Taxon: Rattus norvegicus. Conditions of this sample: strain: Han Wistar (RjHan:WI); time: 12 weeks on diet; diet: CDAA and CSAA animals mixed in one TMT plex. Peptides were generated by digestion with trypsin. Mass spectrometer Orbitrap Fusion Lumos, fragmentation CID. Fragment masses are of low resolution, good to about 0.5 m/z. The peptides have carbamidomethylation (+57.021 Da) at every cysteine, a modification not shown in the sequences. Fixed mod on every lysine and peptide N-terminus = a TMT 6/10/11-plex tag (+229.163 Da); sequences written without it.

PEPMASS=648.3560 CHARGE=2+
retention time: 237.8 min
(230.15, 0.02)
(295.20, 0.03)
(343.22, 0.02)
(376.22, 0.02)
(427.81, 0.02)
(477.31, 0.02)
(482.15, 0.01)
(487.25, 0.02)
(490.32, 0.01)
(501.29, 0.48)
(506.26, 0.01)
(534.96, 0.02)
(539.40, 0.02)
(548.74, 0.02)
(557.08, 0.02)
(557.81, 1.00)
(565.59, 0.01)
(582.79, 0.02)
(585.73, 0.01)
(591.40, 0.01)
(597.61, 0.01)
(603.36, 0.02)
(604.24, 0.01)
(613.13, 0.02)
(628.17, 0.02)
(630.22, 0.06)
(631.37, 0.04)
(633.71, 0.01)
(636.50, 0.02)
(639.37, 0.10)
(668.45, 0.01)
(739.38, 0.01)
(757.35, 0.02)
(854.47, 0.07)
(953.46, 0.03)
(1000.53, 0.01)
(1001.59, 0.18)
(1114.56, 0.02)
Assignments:
- 1001.59: b7
- 639.37: p-H2O++
- 854.47: b6
- 953.46: y8
- 295.20: y2
- 343.22: b1
- 539.40: b3
- 668.45: b4
Peptide: IPVEADFLY
Posterior probability: 99%
Chemical formula: C60[13C]4H95N10[15N]O17
Calculated monoisotopic mass: 1294.7012 Da
Precursor error: -2.9 ppm
Cleavages seen: 5 of 8
From protein: Caspase-3 (Casp3, P55213)
Protein positions: 187-195
Organism: Rattus norvegicus
Observed mass: 1294.697 Da
Order not shown by the fragments: P2-V3, A5-D6, L8-Y9